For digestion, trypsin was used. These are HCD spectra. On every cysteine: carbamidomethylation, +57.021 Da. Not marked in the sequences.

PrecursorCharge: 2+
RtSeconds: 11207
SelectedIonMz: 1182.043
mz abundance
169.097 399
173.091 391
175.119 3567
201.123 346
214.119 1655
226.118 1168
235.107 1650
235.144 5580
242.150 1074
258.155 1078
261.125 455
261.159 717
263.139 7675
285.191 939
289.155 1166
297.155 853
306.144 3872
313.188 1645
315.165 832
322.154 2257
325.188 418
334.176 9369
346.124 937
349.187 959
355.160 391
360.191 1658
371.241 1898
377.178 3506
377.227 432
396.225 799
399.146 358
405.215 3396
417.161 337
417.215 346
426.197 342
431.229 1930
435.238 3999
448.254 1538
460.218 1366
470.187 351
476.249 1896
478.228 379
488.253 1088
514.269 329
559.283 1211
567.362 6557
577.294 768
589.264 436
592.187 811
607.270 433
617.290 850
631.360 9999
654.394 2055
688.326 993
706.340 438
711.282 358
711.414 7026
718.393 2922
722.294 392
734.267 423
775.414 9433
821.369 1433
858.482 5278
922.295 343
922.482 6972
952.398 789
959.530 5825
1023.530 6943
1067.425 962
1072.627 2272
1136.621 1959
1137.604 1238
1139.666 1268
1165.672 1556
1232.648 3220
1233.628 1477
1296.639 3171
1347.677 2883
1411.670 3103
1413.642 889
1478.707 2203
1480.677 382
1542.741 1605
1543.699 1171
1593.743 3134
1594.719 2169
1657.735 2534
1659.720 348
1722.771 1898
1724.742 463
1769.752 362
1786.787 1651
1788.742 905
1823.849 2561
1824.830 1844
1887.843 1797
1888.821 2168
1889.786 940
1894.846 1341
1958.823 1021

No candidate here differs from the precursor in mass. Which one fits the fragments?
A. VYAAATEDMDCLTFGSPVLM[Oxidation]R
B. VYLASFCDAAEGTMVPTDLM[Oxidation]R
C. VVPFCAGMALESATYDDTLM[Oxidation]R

A fits best. Matched b and y ions: 23 for A, 4 for B and 3 for C.

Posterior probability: 0.99
Matched peaks: 173.091 [AT internal] | 175.119 [y1] | 214.119 [AAA internal] | 235.107 [YA internal] | 235.144 [a2] | 258.155 [y2-CH4SO] | 261.125 [LM[Oxidation] internal] | 263.139 [b2] | 306.144 [YAA internal] | 315.165 [AAAT internal] | 322.154 [y2] | 334.176 [b3] | 346.124 [TED internal] | 371.241 [y3-CH4SO] | 405.215 [b4] | 417.161 [ATED internal] | 435.238 [y3] | 448.254 [a5] | 476.249 [b5] | 559.283 [b6-H2O] | 567.362 [y5-CH4SO] | 577.294 [b6] | 631.360 [y5] | 654.394 [y6-CH4SO] | 688.326 [b7-H2O] | 706.340 [b7] | 711.414 [y7-CH4SO] | 718.393 [y6] | 775.414 [y7] | 821.369 [b8] | 858.482 [y8-CH4SO] | 922.482 [y8] | 952.398 [b9] | 959.530 [y9-CH4SO] | 1023.530 [y9] | 1067.425 [b10] | 1136.621 [y10] | 1232.648 [y11-CH4SO] | 1296.639 [y11] | 1347.677 [y12-CH4SO] | 1411.670 [y12] | 1478.707 [y13-CH4SO] | 1593.743 [y14-CH4SO] | 1657.735 [y14] | 1722.771 [y15-CH4SO] | 1769.752 [y15-NH3] | 1786.787 [y15] | 1887.843 [y16]